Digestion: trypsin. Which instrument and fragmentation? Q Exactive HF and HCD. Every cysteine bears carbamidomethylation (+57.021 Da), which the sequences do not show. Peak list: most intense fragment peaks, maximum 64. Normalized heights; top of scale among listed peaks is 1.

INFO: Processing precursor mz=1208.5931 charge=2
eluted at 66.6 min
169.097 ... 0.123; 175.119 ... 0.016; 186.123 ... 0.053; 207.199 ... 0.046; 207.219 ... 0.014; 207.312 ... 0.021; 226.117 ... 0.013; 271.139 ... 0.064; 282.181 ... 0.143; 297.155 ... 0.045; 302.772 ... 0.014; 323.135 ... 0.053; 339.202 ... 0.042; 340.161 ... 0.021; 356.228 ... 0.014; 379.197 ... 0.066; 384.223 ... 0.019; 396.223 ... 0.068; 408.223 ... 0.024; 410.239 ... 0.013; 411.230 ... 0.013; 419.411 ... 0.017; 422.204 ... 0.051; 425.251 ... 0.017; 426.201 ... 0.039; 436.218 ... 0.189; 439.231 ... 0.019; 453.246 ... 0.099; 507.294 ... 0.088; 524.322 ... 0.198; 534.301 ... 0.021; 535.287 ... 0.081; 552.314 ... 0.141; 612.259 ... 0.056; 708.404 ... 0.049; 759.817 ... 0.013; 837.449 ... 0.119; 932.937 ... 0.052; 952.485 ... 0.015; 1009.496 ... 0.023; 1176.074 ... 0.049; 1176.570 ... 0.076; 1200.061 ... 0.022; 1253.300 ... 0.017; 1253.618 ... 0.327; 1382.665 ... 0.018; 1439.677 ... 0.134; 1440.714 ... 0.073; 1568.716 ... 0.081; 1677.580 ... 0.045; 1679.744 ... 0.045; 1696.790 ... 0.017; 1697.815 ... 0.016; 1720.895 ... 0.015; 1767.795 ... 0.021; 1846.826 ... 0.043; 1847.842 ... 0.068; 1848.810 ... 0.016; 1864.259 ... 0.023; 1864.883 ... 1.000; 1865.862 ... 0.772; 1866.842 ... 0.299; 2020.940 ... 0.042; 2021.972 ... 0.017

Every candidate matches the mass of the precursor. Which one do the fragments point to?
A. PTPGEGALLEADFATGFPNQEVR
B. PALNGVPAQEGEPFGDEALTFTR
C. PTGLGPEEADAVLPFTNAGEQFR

B, that is, PALNGVPAQEGEPFGDEALTFTR.

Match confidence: 0.99
Annotation: 169.097 is b2, 175.119 is y1, 271.139 is internal-NGV, 282.181 is b3, 297.155 is internal-PAQ, 379.197 is b4-NH3, 384.223 is internal-LNGV, 396.223 is b4, 425.251 is a5, 426.201 is internal-PAQE, 436.218 is b5-NH3, 453.246 is b5, 524.322 is a6, 534.301 is b6-H2O, 535.287 is b6-NH3, 552.314 is b6, 612.259 is internal-PAQEGE, 708.404 is y6, 837.449 is y7, 932.937 is y17²⁺, 952.485 is y8, 1009.496 is y9, 1200.061 is precursor-NH3²⁺, 1253.618 is y11, 1382.665 is y12, 1439.677 is y13, 1568.716 is y14, 1679.744 is y15-NH3, 1696.790 is y15, 1767.795 is y16, 1847.842 is y17-NH3, 1864.883 is y17, 2020.940 is y19